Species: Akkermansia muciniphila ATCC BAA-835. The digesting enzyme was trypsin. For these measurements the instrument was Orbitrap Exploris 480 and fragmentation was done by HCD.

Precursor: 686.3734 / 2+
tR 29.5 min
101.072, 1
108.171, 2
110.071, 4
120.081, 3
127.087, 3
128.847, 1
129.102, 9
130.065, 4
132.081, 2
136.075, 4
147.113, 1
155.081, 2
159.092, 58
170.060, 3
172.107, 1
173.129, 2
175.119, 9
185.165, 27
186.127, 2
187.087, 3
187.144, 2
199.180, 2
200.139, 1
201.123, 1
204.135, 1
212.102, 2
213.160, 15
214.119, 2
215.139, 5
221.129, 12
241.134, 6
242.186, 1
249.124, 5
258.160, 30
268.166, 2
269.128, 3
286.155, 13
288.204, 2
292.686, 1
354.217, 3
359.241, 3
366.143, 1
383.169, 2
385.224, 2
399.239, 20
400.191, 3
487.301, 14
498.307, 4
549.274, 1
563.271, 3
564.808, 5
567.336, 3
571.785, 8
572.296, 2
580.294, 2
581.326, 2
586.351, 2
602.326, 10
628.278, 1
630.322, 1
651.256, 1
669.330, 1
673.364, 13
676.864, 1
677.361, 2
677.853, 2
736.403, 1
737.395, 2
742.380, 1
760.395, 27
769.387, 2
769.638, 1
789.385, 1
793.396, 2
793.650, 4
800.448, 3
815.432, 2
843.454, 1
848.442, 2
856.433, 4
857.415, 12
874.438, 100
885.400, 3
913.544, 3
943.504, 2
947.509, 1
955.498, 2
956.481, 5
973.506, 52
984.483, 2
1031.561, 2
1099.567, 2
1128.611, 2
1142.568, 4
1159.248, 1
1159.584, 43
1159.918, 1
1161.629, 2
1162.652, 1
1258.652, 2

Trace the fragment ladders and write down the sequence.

In neutral form, the 2+ precursor at m/z 686.3734 has a mass of 1370.732 Da.

Starting from water plus a proton (19.018), the y series reads from the C-terminus:
y1 175.119: +156.101 = R
y2 288.204: +113.085 = L/I
y3 359.241: +71.037 = A
y4 487.301: +128.060 = Q
y5 602.326: +115.025 = D
y6 673.364: +71.038 = A
y7 760.395: +87.031 = S
y8 874.438: +114.043 = N
y9 973.506: +99.068 = V
y10 1159.584: +186.078 = W
y11 1258.652: +99.068 = V
End of the y ladder to MH+: 113.09 = L/I

From the N-terminus, the b series, with one proton (1.007) as its origin:
b2 213.160: +212.153 = tentatively L/I + V, order unknown
b3 399.239: +186.079 = W
b4 498.307: +99.068 = V

The spectrum is assigned to LVWVNSADQAIR, calculated mass 1370.731 Da. Telling L from I takes more than these masses.

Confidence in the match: almost certain
Ion assignments: 175.119 y1; 288.204 y2; 359.241 y3; 487.301 y4; 602.326 y5; 673.364 y6; 760.395 y7; 874.438 y8; 973.506 y9; 1159.584 y10; 580.294 y10^2; 1258.652 y11; 213.160 b2; 399.239 b3; 498.307 b4; 742.380 y7-H2O; 856.433 y8-H2O; 857.415 y8-NH3; 955.498 y9-H2O; 956.481 y9-NH3; 1142.568 y10-NH3; 571.785 y10-NH3^2; 185.165 a2; 677.361 precursor-H2O^2; 677.853 precursor-NH3^2; 214.119 int VN; 258.160 int VW-CO; 286.155 int VW; 385.224 int VWV; 101.072 immonium Q; 159.092 immonium W